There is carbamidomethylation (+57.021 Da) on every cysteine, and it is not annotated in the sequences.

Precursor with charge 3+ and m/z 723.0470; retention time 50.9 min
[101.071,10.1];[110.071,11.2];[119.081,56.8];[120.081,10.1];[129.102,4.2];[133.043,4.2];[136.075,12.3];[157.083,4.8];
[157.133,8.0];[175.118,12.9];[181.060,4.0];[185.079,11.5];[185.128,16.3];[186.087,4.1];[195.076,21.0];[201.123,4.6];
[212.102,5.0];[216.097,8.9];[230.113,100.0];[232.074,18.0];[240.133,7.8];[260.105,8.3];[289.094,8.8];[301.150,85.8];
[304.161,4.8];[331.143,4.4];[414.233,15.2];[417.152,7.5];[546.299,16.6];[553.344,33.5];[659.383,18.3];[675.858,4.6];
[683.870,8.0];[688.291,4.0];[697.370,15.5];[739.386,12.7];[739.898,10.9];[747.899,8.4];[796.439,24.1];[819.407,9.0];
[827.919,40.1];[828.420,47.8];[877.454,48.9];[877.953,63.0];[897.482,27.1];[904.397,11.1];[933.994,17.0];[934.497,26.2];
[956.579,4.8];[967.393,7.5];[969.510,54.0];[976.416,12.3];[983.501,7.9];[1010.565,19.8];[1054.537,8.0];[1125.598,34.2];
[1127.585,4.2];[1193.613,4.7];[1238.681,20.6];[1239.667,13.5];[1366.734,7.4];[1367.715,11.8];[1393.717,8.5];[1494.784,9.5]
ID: TQAIVCQQLDLTHLKERN, probability 99%
Monoisotopic mass: 2166.1215 Da
Explained intensity: 69%
Cleavages seen: 13 of 17
Taxon: Homo sapiens
Interpreted peaks:
101.071 imm. Q
110.071 imm. H
133.043 imm. C(cam)
157.133 int AI-CO
185.128 int AI
212.102 b2-H2O
230.113 b2
260.105 int VC
289.094 int CQ
301.150 b3
414.233 b4
417.152 int CQQ
546.299 y4
659.383 y5
683.870 y11++
739.386 y12-NH3++
747.899 y12++
796.439 y6
819.407 y13-NH3++
827.919 y13++
828.420 y13++ isotope
877.454 y14++
877.953 y14++ isotope
897.482 y7
933.994 y15++
934.497 y15++ isotope
969.510 y16++
1010.565 y8
1125.598 y9
1238.681 y10
1366.734 y11
1494.784 y12

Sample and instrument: Source species: Homo sapiens. Sample details: extract: diGly (K-epsilon-GG) ubiquitin remnant enrichment; method: triplex SILAC (light/medium/heavy), basic reversed-phase fractionation, Q Exactive; silac mix: light lenalidomide 1 uM, medium lenalidomide 0.1 uM, heavy DMSO; fraction: 8. The peptide ions were fragmented by HCD.